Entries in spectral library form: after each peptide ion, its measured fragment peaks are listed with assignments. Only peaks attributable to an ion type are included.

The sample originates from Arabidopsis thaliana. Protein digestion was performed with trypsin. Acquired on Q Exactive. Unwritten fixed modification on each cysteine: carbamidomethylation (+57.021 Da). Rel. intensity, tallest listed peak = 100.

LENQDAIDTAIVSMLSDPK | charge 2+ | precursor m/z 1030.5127
[147.113, 7] y1
[185.129, 6] int(AI)
[201.123, 5] int(LS)
[215.139, 27] a2
[226.083, 30] int(EN-H2O)
[226.154, 7] y2-H2O
[244.093, 17] int(EN)
[244.165, 100] y2
[357.178, 20] b3
[358.135, 22] int(NQD)
[401.203, 26] int(AIDT)
[446.226, 8] y4
[485.240, 7] b4
[559.310, 8] y5
[654.271, 11] b6-NH3
[671.293, 7] b6
[690.350, 10] y6
[777.383, 33] y7
[876.447, 35] y8
[989.523, 22] y9
[1060.562, 4] y10
[1161.620, 14] y11
[1276.636, 38] y12
[1389.722, 9] y13
[1390.730, 10] y13 iso1
[1460.746, 2] y14
Confidence in the match: 99%